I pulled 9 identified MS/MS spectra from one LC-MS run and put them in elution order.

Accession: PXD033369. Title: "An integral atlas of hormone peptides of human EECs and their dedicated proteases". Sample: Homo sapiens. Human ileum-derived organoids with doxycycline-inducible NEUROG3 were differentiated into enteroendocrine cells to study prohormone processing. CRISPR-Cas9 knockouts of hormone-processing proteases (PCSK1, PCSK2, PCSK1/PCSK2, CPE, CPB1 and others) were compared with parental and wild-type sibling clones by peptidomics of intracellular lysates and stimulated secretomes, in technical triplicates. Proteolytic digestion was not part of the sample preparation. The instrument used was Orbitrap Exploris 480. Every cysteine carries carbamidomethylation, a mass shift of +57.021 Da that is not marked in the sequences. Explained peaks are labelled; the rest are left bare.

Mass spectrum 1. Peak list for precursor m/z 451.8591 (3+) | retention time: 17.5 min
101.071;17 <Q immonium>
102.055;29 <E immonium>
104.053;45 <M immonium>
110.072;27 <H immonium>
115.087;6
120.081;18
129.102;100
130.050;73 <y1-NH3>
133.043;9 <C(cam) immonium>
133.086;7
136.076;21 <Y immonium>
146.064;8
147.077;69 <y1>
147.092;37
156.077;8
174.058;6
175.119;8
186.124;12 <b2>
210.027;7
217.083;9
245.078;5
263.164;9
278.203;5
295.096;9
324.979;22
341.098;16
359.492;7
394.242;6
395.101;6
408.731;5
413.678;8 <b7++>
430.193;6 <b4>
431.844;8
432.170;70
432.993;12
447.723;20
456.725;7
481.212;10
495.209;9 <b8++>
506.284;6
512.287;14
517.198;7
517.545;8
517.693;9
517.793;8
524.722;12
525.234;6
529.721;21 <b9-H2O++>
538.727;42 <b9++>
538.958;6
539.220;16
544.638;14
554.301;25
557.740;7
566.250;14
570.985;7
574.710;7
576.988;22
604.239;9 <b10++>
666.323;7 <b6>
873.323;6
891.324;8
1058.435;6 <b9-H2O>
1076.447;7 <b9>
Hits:
- GKEDVHCYSMQ: secure, 99%
Precursor mass error: +4.8 ppm | Observed mass: 1352.555 Da

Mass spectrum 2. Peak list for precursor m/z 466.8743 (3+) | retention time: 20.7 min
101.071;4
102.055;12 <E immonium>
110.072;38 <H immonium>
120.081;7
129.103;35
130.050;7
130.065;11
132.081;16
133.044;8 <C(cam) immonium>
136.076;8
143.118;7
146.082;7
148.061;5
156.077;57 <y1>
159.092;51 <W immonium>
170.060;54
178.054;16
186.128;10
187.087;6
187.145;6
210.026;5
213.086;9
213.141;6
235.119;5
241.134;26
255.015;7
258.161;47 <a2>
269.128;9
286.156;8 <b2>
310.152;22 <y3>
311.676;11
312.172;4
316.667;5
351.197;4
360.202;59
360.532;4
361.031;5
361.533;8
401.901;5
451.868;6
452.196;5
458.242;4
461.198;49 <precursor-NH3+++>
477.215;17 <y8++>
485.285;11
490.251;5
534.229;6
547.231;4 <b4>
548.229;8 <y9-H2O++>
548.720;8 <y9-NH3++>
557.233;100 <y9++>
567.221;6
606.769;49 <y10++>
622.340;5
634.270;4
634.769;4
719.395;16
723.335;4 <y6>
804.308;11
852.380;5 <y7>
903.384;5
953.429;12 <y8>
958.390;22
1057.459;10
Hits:
- WVCTERPCPGH: secure, 99%
Precursor mass error: +3.0 ppm | Observed mass: 1397.601 Da

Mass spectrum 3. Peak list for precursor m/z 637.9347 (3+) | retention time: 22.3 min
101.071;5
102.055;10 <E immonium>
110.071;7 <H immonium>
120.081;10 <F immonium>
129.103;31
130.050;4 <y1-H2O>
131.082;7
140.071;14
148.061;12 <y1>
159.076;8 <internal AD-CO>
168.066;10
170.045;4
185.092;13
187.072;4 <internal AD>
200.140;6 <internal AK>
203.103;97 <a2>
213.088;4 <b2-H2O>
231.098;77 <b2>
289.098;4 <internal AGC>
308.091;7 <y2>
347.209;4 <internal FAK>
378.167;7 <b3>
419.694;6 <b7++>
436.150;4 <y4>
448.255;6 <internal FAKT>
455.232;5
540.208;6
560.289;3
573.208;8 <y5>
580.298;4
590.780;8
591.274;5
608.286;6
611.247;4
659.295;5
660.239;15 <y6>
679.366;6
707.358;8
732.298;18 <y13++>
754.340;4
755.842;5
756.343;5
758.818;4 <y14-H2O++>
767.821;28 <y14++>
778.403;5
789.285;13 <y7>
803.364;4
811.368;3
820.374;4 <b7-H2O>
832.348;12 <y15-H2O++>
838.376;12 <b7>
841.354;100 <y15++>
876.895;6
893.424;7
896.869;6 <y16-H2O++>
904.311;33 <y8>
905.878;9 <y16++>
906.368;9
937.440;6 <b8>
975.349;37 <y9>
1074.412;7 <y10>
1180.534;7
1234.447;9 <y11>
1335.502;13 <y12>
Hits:
- TEFAKTCVADESHAGCE: secure, 99%
Precursor mass error: +2.5 ppm | Observed mass: 1910.782 Da

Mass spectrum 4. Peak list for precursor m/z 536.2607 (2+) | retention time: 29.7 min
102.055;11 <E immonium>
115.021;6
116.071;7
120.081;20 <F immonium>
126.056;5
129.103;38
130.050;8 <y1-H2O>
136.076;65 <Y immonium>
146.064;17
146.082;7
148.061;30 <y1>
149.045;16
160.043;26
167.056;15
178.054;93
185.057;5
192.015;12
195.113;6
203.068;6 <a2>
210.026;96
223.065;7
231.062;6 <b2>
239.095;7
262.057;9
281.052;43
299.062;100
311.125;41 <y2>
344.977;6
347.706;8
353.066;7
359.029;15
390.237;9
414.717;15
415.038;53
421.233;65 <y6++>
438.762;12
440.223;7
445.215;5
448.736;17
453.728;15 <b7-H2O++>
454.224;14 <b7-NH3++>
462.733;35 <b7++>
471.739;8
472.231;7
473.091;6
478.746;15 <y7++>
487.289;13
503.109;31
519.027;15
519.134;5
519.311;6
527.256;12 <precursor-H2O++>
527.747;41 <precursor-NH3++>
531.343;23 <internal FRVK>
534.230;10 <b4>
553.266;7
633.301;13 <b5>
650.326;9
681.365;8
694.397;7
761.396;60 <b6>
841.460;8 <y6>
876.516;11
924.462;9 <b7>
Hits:
- DDFRVKYE: secure, 99%
Precursor mass error: +3.3 ppm | Observed mass: 1070.507 Da

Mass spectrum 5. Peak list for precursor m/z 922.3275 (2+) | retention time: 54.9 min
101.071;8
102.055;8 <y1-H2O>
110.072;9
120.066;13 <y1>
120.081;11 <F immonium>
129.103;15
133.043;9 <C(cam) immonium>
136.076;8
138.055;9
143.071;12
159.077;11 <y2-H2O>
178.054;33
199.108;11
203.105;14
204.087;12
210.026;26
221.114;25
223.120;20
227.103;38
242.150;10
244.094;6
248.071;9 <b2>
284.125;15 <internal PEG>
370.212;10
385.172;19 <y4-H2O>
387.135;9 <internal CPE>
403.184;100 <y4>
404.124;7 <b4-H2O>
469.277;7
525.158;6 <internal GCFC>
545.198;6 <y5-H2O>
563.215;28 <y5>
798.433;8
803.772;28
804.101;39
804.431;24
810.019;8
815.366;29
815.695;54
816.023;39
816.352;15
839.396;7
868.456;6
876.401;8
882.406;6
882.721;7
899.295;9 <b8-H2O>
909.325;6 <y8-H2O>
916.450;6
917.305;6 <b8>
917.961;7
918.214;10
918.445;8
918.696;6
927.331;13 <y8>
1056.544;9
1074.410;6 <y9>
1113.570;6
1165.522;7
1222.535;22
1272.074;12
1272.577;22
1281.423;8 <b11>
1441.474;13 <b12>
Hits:
- SCSSSCTFGCFCPEGT: probable, 90%
Precursor mass error: +4.7 ppm | Observed mass: 1842.640 Da

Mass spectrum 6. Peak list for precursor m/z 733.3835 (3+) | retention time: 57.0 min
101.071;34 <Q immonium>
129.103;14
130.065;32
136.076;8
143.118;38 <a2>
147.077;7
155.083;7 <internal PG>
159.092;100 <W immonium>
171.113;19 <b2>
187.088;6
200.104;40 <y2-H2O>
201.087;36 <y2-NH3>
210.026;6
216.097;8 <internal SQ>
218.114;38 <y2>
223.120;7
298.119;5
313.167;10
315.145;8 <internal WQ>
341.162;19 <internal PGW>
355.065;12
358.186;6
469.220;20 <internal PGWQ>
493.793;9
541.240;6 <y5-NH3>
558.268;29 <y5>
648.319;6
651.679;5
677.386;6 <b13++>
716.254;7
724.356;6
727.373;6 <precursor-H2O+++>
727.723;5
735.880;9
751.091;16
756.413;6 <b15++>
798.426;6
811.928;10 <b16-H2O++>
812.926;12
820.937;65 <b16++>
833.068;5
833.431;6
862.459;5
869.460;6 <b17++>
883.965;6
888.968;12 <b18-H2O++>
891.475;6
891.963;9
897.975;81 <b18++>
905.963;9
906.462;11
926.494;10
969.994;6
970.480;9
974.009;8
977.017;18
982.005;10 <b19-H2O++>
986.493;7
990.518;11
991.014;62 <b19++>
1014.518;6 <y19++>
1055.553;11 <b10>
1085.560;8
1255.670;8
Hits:
- GLSQGLVDREKGLSAEPGWQA: probable, 90%
Precursor mass error: +7.2 ppm | Observed mass: 2197.129 Da

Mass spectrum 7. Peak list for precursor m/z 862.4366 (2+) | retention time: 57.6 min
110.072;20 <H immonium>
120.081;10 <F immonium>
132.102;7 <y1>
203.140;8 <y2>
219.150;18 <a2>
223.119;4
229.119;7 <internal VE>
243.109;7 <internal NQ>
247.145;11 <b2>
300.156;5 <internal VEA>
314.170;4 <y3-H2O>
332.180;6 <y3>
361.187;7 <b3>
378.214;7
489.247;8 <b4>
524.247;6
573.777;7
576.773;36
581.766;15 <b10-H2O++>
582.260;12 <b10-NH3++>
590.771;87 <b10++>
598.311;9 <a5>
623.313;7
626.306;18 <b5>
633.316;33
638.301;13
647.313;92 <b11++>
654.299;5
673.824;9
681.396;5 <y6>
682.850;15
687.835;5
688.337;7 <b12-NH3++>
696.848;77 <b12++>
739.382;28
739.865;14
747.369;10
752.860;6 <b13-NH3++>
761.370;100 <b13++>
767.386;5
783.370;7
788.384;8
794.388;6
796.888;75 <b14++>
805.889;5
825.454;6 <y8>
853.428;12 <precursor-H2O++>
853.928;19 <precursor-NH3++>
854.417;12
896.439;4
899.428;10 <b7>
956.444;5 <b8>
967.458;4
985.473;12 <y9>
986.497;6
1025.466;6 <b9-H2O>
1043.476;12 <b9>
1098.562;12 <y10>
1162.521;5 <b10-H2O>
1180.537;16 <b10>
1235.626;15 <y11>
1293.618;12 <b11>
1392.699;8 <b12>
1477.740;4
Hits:
- FVNQHLCGSHLVEAL: secure, 99%
Precursor mass error: +4.3 ppm | Observed mass: 1722.859 Da

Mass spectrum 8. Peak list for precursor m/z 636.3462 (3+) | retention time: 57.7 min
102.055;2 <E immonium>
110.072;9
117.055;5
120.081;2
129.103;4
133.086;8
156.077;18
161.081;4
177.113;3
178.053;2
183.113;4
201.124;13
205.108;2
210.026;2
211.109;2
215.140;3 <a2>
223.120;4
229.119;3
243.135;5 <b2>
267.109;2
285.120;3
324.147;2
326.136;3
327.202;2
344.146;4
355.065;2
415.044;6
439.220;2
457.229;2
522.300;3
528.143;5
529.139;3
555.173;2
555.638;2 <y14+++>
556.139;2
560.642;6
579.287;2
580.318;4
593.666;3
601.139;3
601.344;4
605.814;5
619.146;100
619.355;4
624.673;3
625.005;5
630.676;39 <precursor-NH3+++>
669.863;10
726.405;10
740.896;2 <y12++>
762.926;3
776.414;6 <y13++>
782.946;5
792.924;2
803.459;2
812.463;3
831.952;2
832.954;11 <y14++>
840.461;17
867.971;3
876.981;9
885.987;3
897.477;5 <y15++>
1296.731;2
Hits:
- IEIATYRKLLEGEESR: probable, 90%
Precursor mass error: +0.4 ppm | Observed mass: 1906.017 Da

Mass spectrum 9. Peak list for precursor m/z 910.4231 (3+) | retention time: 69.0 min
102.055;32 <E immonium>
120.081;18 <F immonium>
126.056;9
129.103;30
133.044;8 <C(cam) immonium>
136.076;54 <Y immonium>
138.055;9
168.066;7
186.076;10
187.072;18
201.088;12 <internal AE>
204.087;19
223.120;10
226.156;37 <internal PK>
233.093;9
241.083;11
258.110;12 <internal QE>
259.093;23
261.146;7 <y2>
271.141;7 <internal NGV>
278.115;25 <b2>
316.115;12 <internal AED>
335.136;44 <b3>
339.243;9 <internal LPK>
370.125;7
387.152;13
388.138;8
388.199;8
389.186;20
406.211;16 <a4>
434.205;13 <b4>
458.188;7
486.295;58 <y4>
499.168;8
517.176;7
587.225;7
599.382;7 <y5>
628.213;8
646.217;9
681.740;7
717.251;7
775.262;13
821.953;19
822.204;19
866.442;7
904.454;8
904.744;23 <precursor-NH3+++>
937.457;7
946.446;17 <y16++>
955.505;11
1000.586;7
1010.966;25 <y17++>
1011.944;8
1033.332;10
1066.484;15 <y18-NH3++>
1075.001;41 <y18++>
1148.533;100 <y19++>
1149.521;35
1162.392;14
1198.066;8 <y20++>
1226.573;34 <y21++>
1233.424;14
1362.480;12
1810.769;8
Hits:
- YNGVFQECCQAEDKGACLLPKIE: probable, 90%
Precursor mass error: +6.6 ppm | Observed mass: 2728.247 Da